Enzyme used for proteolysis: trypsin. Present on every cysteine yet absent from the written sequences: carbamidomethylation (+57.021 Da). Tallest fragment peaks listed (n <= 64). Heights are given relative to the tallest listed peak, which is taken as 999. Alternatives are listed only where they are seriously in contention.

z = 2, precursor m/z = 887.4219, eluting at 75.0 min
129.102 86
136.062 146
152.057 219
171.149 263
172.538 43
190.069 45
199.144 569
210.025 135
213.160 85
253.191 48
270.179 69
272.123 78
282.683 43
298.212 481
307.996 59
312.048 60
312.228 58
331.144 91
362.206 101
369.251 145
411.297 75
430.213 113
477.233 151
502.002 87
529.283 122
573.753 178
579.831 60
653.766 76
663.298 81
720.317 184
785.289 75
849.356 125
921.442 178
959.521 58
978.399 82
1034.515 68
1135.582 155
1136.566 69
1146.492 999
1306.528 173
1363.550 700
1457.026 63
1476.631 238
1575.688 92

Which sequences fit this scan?
VVVLGCPAEEGGEN(deam)GSAK
Estimated probability: 98%

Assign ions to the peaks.
y1-H2O+ (129.102), a2+ (171.149), b2+ (199.144), int(VL) (213.160), int(VLG) (270.179), b3+ (298.212), int(VVL) (312.228), int(LGC) (331.144), y4+ (362.206), int(VVLG) (369.251), b4+ (411.297), int(VLGC) (430.213), y5+ (477.233), y12++ (573.753), y13++ (653.766), y7+ (663.298), y8+ (720.317), y9+ (849.356), y10+ (978.399), y12+ (1146.492), y13+ (1306.528), y14+ (1363.550), y15+ (1476.631), y16+ (1575.688)

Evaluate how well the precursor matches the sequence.
Since the calculated m/z is 887.4198, the error works out to +2.3 ppm.

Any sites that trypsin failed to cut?
The peptide contains none.

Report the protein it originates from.
Peptidase M20 domain-containing protein 2 (G0Y27_04315, A0A6G4Q1F8), residues 120 to 137; it is shared, with other genes numbering 6.

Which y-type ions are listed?
y4, y5, y7, y8, y9, y10, y12, y13, y14, y15 and y16.